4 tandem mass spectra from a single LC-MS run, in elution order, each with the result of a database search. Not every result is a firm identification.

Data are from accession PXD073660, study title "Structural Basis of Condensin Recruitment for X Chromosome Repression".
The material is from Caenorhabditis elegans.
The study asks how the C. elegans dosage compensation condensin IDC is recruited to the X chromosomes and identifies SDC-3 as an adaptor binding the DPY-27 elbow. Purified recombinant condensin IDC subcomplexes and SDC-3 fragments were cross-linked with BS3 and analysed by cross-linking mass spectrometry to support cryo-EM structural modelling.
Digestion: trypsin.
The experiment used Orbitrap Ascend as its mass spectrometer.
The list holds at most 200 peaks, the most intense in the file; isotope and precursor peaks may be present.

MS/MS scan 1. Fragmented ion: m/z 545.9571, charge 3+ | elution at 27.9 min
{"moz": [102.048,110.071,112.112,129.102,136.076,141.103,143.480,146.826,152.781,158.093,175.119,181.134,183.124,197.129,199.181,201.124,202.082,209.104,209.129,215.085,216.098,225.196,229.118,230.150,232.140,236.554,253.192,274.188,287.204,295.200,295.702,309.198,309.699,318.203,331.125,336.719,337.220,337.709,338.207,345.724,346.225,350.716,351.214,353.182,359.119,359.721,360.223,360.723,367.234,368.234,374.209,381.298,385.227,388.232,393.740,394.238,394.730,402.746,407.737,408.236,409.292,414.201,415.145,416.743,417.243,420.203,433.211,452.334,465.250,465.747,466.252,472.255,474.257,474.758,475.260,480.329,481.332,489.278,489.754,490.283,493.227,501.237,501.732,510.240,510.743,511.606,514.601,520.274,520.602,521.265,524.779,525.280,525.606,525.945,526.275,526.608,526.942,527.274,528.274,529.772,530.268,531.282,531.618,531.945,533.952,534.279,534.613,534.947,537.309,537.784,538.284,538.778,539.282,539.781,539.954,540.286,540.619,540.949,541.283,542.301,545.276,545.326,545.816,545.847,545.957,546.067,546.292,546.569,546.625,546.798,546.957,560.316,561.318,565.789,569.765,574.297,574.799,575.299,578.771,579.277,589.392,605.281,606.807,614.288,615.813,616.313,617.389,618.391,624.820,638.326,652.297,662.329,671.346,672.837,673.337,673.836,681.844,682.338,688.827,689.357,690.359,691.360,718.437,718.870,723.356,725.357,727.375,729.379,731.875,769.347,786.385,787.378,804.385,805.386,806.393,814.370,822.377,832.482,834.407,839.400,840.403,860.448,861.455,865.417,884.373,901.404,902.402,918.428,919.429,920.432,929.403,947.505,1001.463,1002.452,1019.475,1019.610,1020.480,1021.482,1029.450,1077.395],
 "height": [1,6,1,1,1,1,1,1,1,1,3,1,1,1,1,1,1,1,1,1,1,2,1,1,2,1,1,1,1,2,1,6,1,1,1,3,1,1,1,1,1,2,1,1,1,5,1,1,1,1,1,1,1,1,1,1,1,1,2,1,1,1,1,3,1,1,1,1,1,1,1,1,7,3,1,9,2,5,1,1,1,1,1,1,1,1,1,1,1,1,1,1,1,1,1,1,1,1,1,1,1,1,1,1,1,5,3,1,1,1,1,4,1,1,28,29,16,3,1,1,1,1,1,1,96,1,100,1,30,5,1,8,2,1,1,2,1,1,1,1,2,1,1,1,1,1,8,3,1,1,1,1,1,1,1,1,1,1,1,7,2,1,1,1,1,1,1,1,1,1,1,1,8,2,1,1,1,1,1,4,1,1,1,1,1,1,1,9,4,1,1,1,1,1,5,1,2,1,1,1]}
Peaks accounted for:
- 175.119: y1
- 274.188: y2
- 388.232: y3
- 489.278: y4
- 560.316: y5
- 689.357: y6
- 804.385: y7
- 918.428: y8
- 1019.475: y9
- 510.240: y9 2+
- 578.771: y10 2+
- 614.288: y11 2+
- 727.375: y13 2+
- 183.124: b1
- 409.292: b3
- 480.329: b4
- 617.389: b5
- 309.198: b5 2+
- 718.437: b6
- 359.721: b6 2+
- 832.482: b7
- 416.743: b7 2+
- 947.505: b8
- 474.257: b8 2+
- 538.778: b9 2+
- 574.297: b10 2+
- 624.820: b11 2+
- 681.844: b12 2+
- 158.093: y1-NH3
- 472.255: y4-NH3
- 542.301: y5-H2O
- 671.346: y6-H2O
- 901.404: y8-NH3
- 1001.463: y9-H2O
- 1002.452: y9-NH3
- 501.237: y9-H2O 2+
- 501.732: y9-NH3 2+
- 569.765: y10-H2O 2+
- 605.281: y11-H2O 2+
- 350.716: b6-H2O 2+
- 407.737: b7-H2O 2+
- 465.250: b8-H2O 2+
- 529.772: b9-H2O 2+
- 530.268: b9-NH3 2+
- 565.789: b10-NH3 2+
- 615.813: b11-H2O 2+
- 672.837: b12-H2O 2+
- 381.298: a3
- 452.334: a4
- 589.392: a5
- 539.954: p-H2O 3+
- 545.957: p 3+
- 209.104: int. AH
- 216.098: int. TN
- 331.125: int. TND
- 359.119: int. NDE
- 110.071: imm H
- 309.699: b5 2+ M+1
- 351.214: b6-H2O 2+ M+1
- 360.223: b6 2+ M+1
- 360.723: b6 2+ M+2
- 408.236: b7-H2O 2+ M+1
- 417.243: b7 2+ M+1
- 465.747: b8-H2O 2+ M+1
- 466.252: b8-H2O 2+ M+2
- 474.758: b8 2+ M+1
- 475.260: b8 2+ M+2
- 481.332: b4 M+1
- 490.283: y4 M+1
- 510.743: y9 2+ M+1
- 539.282: b9 2+ M+1
- 539.781: b9 2+ M+2
- 540.286: p-H2O 3+ M+1
- 540.619: p-H2O 3+ M+2
- 540.949: p-H2O 3+ M+3
- 546.292: p 3+ M+1
- 546.625: p 3+ M+2
- 546.957: p 3+ M+3
- 561.318: y5 M+1
- 574.799: b10 2+ M+1
- 575.299: b10 2+ M+2
- 579.277: y10 2+ M+1
- 616.313: b11-H2O 2+ M+1
- 618.391: b5 M+1
- 673.337: b12-H2O 2+ M+1
- 673.836: b12-H2O 2+ M+2
- 690.359: y6 M+1
- 691.360: y6 M+2
- 805.386: y7 M+1
- 806.393: y7 M+2
- 902.402: y8-NH3 M+1
- 919.429: y8 M+1
- 920.432: y8 M+2
- 1020.480: y9 M+1
- 1021.482: y9 M+2
Putative peptide: [Delta:H(2)C(2)]-RLLAHTNDEATNVR (85%)
Error: +0.4 ppm | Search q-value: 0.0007 | From protein: Condensin complex subunit 1 (dpy-28, Q9U2M1) | Protein's organism: Caenorhabditis elegans

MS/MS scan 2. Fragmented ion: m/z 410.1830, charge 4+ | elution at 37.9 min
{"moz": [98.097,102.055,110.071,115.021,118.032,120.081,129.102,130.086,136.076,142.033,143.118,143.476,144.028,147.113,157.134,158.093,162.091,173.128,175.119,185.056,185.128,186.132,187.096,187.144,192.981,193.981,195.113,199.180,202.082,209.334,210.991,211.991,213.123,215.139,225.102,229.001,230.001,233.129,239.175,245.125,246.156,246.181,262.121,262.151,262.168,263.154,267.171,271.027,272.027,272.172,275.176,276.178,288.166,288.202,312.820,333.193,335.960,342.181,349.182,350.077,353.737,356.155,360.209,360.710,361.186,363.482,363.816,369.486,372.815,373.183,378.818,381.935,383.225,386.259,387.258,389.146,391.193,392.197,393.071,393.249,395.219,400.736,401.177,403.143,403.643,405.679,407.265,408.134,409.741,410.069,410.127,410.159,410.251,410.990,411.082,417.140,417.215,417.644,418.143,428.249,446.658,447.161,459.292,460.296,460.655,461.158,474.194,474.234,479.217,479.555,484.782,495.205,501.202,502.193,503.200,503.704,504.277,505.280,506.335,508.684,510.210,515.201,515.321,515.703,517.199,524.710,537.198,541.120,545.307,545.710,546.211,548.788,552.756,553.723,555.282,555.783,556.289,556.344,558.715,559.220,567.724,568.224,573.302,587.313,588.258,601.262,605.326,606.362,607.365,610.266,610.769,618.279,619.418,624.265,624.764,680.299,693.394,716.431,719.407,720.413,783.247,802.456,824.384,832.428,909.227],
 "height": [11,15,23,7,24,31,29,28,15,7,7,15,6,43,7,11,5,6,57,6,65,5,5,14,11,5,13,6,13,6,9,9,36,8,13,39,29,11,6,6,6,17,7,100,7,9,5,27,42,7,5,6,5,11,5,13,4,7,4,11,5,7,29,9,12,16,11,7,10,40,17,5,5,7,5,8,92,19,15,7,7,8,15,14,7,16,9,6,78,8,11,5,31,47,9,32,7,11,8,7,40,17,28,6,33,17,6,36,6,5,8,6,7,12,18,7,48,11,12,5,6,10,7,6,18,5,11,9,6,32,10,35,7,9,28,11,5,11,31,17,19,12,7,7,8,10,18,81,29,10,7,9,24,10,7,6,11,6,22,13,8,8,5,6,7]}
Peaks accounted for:
- 175.119: y1
- 262.151: y2
- 391.193: y3
- 504.277: y4
- 605.326: y5
- 484.782: y8 2+
- 541.120: b5
- 783.247: b7
- 460.655: b8 2+
- 517.199: b9 2+
- 567.724: b10 2+
- 624.265: b11 2+
- 158.093: y1-NH3
- 245.125: y2-NH3
- 373.183: y3-H2O
- 187.096: y3-H2O 2+
- 587.313: y5-H2O
- 508.684: b9-NH3 2+
- 558.715: b10-H2O 2+
- 405.679: p-H2O 4+
- 102.055: imm E
- 110.071: imm H
- 263.154: y2 M+1
- 392.197: y3 M+1
- 461.158: b8 2+ M+1
- 505.280: y4 M+1
- 559.220: b10-H2O 2+ M+1
- 568.224: b10 2+ M+1
- 624.764: b11 2+ M+1
Putative peptide: DSNGEEIHLTLESR with a calcium ion in place of two protons (+37.947 Da) (unlocalised) (90%)
From protein: Condensin complex subunit dpy-26 (dpy-26, G5EGE9) | Protein's organism: Caenorhabditis elegans

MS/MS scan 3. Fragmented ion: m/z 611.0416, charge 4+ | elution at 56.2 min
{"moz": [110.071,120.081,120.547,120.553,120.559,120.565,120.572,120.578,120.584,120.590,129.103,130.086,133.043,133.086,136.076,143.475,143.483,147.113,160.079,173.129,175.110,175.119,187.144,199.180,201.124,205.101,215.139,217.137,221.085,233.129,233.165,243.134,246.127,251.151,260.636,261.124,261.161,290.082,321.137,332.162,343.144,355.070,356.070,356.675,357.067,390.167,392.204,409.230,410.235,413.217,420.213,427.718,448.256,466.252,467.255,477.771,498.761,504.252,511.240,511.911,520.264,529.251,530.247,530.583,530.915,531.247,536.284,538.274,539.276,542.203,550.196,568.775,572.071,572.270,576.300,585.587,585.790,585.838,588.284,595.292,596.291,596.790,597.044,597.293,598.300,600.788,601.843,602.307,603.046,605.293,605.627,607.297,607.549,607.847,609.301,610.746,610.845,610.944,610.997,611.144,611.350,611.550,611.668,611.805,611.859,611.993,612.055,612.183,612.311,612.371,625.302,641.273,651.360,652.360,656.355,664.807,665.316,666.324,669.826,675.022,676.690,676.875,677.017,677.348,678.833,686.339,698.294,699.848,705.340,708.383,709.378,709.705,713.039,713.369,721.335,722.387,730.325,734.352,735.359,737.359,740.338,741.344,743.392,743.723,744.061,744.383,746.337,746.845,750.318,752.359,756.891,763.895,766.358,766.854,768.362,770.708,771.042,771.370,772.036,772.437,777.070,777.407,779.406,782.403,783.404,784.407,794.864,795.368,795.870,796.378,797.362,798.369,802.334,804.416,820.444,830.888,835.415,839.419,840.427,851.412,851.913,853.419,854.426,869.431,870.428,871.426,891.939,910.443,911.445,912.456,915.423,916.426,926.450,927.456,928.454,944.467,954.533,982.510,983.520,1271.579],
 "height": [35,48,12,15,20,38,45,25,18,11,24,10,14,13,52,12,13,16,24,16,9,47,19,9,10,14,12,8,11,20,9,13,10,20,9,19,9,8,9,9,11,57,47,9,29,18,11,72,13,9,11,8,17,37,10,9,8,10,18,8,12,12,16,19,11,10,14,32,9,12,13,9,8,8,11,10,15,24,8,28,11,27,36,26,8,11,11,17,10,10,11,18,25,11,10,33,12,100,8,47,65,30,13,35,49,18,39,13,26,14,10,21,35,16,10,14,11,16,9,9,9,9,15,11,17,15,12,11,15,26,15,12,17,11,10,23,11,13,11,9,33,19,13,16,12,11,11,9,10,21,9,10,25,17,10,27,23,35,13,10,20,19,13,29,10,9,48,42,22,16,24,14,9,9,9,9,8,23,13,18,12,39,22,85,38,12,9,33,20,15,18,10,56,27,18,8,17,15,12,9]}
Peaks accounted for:
- 175.119: y1
- 409.230: y3
- 538.274: y4
- 651.360: y5
- 782.403: y6
- 869.431: y7
- 982.510: y8
- 664.807: y10 2+
- 746.337: y11 2+
- 794.864: y12 2+
- 530.247: y12 3+
- 851.412: y13 2+
- 770.708: y19 3+
- 542.203: b5
- 641.273: b6
- 321.137: b6 2+
- 740.338: b7
- 853.419: b8
- 730.325: b12 2+
- 392.204: y3-NH3
- 520.264: y4-H2O
- 260.636: y4-H2O 2+
- 261.124: y4-NH3 2+
- 891.939: y14-H2O 2+
- 835.415: b8-H2O
- 205.101: a2
- 332.162: int. ISM
- 110.071: imm H
- 133.043: imm C(cam)
- 136.076: imm Y
- 410.235: y3 M+1
- 530.583: y12 3+ M+1
- 530.915: y12 3+ M+2
- 531.247: y12 3+ M+3
- 539.276: y4 M+1
- 652.360: y5 M+1
- 741.344: b7 M+1
- 746.845: y11 2+ M+1
- 771.042: y19 3+ M+1
- 771.370: y19 3+ M+2
- 783.404: y6 M+1
- 784.407: y6 M+2
- 795.368: y12 2+ M+1
- 795.870: y12 2+ M+2
- 796.378: y12 2+ M+3
- 851.913: y13 2+ M+1
- 854.426: b8 M+1
- 870.428: y7 M+1
- 871.426: y7 M+2
- 983.520: y8 M+1
Putative peptide: MTDGHVVLPYE[Carbamidomethyl]C[Carbamidomethyl]ISMIEPHR (60%); alternatively MTDGHVVLPYEC[Carbamidomethyl]ISM[Carbamidomethyl]IEPHR (5%)

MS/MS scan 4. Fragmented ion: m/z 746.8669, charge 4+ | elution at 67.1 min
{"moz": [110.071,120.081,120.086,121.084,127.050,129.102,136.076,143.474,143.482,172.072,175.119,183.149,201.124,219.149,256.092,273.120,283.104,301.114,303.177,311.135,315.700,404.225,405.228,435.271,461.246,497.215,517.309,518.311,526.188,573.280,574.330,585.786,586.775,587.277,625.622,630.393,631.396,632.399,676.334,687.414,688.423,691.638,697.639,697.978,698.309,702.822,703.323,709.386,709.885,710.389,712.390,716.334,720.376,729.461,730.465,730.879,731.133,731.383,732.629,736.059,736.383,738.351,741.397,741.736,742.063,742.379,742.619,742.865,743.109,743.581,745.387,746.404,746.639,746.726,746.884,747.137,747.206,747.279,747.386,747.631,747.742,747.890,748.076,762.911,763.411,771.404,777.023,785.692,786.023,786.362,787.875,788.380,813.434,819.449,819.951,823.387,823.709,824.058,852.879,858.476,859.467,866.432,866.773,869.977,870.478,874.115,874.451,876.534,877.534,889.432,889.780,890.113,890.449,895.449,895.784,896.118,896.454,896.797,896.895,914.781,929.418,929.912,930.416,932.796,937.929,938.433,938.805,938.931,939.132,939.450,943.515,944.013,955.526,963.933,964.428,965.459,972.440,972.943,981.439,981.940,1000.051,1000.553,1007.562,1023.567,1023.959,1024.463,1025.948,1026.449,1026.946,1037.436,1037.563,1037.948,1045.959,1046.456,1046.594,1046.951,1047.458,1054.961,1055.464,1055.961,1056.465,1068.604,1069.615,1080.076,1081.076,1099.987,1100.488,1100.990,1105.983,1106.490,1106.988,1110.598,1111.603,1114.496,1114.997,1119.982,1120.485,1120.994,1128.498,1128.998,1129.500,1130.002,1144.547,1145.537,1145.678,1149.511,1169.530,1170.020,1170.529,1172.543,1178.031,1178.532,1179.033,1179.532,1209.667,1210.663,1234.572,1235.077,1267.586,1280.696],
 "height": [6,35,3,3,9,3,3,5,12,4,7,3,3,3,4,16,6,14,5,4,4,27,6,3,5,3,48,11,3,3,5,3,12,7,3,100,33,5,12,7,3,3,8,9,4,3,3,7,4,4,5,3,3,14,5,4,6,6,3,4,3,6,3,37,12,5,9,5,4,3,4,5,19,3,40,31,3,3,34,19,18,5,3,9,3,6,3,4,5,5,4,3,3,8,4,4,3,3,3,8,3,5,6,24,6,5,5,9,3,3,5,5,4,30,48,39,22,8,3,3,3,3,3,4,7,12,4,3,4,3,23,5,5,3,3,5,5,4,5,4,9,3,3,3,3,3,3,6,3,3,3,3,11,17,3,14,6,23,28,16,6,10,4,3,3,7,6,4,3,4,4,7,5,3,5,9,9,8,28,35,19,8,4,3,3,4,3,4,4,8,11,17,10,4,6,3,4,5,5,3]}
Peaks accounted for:
- 175.119: y1
- 303.177: y2
- 404.225: y3
- 517.309: y4
- 630.393: y5
- 315.700: y5 2+
- 729.461: y6
- 876.534: y7
- 1023.567: y8
- 1110.598: y9
- 1209.667: y10
- 1280.696: y11
- 709.386: y12 2+
- 1080.076: y19 2+
- 866.432: y23 3+
- 895.449: y24 3+
- 172.072: b1
- 301.114: b2
- 852.879: b15 2+
- 937.929: b17 2+
- 625.622: b17 3+
- 981.439: b18 2+
- 1054.961: b19 2+
- 1128.498: b20 2+
- 1178.031: b21 2+
- 785.692: b21 3+
- 1234.572: b22 2+
- 823.387: b22 3+
- 1046.594: y9-CH4SO
- 283.104: b2-H2O
- 929.418: b17-NH3 2+
- 972.440: b18-H2O 2+
- 1045.959: b19-H2O 2+
- 1046.456: b19-NH3 2+
- 1119.982: b20-NH3 2+
- 273.120: a2
- 110.071: imm H
- 120.081: imm F
- 121.084: imm F M+1
- 405.228: y3 M+1
- 518.311: y4 M+1
- 631.396: y5 M+1
- 632.399: y5 M+2
- 709.885: y12 2+ M+1
- 710.389: y12 2+ M+2
- 730.465: y6 M+1
- 786.023: b21 3+ M+1
- 786.362: b21 3+ M+2
- 866.773: y23 3+ M+1
- 877.534: y7 M+1
- 895.784: y24 3+ M+1
- 896.118: y24 3+ M+2
- 896.454: y24 3+ M+3
- 929.912: b17-NH3 2+ M+1
- 930.416: b17-NH3 2+ M+2
- 938.433: b17 2+ M+1
- 938.931: b17 2+ M+2
- 972.943: b18-H2O 2+ M+1
- 981.940: b18 2+ M+1
- 1046.951: b19-NH3 2+ M+1
- 1047.458: b19-NH3 2+ M+2
- 1055.464: b19 2+ M+1
- 1055.961: b19 2+ M+2
- 1056.465: b19 2+ M+3
- 1111.603: y9 M+1
- 1120.485: b20-NH3 2+ M+1
- 1120.994: b20-NH3 2+ M+2
- 1128.998: b20 2+ M+1
- 1129.500: b20 2+ M+2
- 1130.002: b20 2+ M+3
- 1178.532: b21 2+ M+1
- 1179.033: b21 2+ M+2
- 1179.532: b21 2+ M+3
- 1210.663: y10 M+1
- 1235.077: b22 2+ M+1
Putative peptide: [Carbamidomethyl]-NESGEDHSVDVELVHAVSM[Oxidation]FVILTQR (65%); alternatively NE[Carbamidomethyl]SGEDHSVDVELVHAVSM[Oxidation]FVILTQR (20%)
From protein: Condensin complex subunit 1 (dpy-28, Q9U2M1) | Protein's organism: Caenorhabditis elegans